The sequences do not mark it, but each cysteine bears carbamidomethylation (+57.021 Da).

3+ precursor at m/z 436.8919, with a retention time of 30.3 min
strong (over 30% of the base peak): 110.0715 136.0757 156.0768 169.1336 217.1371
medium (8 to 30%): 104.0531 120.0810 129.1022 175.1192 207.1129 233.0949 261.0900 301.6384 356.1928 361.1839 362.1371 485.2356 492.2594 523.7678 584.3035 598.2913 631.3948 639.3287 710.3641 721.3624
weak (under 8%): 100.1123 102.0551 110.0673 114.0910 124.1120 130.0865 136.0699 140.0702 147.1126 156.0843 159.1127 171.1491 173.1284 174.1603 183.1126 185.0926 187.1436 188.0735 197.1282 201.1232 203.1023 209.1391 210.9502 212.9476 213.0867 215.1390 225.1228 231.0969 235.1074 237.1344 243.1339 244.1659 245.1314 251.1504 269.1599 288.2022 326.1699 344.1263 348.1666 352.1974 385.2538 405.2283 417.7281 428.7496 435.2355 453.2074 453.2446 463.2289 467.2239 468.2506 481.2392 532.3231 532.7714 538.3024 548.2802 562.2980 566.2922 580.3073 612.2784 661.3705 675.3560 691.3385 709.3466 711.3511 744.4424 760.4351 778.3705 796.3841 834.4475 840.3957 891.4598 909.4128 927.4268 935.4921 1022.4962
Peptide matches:
  LMETLHVESLH	99%
PTMs: none; Monoisotopic mass: 1307.6544 Da; Share of listed intensity explained: 44%; Protein match: Alpha-2-antiplasmin isoform X1 (serpinf2.L, A0A1L8HD88); Position in protein: 265-275; Species: Xenopus laevis; Neutral mass: 1307.654 Da; Cleavage: one end was not made by the enzyme
Peak annotations:
ion	m/z
y1	156.0768
imm(H)	110.0715
a2	217.1371
y6^2	361.1839
y5	584.3035
y6	721.3624
y4	485.2356
imm(M)	104.0531
y9-18^2	523.7678
y10^2	598.2913
y3	356.1928
internal MET	362.1371
y2-18	251.1504
y9^2	532.7714
imm(E)	102.0551
y7^2	417.7281
y8^2	468.2506
y5-18	566.2922
internal ETLH	481.2392
b2	245.1314
internal MET-18	344.1263
y2	269.1599
y4-18	467.2239
y8	935.4921
internal TLH	352.1974
y7	834.4475
internal HVES	453.2074
b9-18	1022.4962

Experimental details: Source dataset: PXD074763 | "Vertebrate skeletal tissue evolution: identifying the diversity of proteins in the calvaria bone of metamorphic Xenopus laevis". The sample was sourced from Xenopus laevis. Recorded for this sample: material: calvaria bone (frontoparietal); time: stage NF60 (metamorphic tadpole). Digested with trypsin. Instrument = Q Exactive HF-X; fragmentation = HCD.